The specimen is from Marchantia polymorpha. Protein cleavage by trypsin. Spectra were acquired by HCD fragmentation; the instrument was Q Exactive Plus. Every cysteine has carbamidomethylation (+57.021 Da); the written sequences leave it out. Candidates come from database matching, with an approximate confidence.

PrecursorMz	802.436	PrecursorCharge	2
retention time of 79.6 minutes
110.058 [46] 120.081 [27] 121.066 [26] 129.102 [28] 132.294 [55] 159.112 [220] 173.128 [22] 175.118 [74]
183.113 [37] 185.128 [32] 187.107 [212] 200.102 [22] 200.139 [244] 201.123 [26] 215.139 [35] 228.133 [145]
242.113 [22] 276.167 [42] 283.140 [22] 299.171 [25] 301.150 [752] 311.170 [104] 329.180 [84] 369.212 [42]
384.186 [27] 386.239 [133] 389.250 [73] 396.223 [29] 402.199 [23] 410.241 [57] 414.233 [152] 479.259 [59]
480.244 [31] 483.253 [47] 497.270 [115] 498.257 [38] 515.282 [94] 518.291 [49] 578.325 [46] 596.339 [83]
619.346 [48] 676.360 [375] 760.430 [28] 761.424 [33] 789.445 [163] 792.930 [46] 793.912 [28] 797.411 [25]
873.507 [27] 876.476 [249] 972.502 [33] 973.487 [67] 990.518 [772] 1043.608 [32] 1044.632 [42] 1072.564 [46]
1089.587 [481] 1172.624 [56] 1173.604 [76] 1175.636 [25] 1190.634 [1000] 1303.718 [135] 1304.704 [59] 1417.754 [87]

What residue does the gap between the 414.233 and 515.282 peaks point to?
A gap of 101.049 fits threonine (T), residue mass 101.048.

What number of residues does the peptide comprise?
15 residues in total.

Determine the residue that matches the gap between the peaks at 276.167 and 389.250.
Observed difference: 113.083. Matching residue: leucine or isoleucine (L/I). Residue mass: 113.084.

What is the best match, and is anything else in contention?
  SVNITVNSIGTELTR, near certain, 99%

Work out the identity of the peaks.
1190.634	y11
990.518	y9
301.150	b3
1089.587	y10
676.360	y6
876.476	y8
200.139	int NI-CO
159.112	a2
187.107	b2
789.445	y7
414.233	b4
228.133	int NI
1303.718	y12
386.239	a4
497.270	b5-H2O
311.170	int NIT-H2O
515.282	b5
1417.754	y13
329.180	int NIT
596.339	b6-H2O
1173.604	y11-NH3
175.118	y1
389.250	y3
973.487	y9-NH3
1172.624	y11-H2O
518.291	y4
1072.564	y10-NH3
276.167	y2
498.257	b5-NH3
183.113	int TV-H2O
215.139	int IT
972.502	y9-H2O
396.223	b4-H2O
201.123	int TV
797.411	b8-H2O
402.199	int TVNS
283.140	b3-H2O
173.128	int TV-CO

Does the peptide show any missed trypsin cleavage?
No missed sites.

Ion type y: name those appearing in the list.
y1, y2, y3, y4, y6, y7, y8, y9, y10, y11, y12 and y13.

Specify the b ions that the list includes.
b2, b3, b4 and b5.